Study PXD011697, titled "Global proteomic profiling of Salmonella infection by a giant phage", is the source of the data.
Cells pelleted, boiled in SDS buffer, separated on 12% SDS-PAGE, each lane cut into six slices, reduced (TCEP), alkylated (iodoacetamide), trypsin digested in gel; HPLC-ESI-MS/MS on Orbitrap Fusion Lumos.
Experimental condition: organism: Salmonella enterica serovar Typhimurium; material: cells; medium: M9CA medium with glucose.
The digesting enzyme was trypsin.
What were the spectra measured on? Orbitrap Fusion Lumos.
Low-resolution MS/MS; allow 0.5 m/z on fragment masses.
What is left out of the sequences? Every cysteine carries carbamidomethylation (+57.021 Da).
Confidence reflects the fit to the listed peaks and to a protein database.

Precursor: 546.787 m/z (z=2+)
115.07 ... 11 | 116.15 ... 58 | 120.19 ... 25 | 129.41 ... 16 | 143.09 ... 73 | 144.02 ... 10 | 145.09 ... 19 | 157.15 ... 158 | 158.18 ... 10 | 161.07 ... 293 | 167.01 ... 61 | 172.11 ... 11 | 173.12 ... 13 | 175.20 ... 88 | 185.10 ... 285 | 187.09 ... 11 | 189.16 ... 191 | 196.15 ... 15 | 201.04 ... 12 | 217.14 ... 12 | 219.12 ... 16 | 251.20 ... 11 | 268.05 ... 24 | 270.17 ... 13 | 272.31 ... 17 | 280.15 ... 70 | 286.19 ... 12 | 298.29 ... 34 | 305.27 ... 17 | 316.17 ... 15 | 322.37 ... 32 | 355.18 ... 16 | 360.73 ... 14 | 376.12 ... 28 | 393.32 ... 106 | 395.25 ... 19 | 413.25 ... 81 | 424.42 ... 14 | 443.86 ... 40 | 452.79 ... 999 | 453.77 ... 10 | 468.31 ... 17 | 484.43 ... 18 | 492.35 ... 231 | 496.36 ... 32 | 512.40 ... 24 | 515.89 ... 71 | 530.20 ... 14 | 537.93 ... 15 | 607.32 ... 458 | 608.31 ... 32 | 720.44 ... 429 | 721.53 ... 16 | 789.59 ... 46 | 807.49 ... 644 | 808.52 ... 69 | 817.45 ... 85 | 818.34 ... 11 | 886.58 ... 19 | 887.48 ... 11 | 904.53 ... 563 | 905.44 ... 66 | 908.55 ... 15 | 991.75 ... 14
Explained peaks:
y1	175.20
y2	322.37
y3	393.32
y4	492.35
y5	607.32
y6	720.44
y7	807.49
y8	904.53
y8^2+	452.79
y9^2+	496.36
b2	189.16
y1-18	157.15
y7-18	789.59
y8-18^2+	443.86
b3-18	268.05
a2	161.07
immonium F	120.19
y5 iso1	608.31
y6 iso1	721.53
y7 iso1	808.52
y8 iso1	905.44
Sequence: TSPSIDVAFR
Certainty: confident
Competing matches: none close
Modifications: none | Share of listed intensity explained: 77% | Cleavages seen: 9 of 9 | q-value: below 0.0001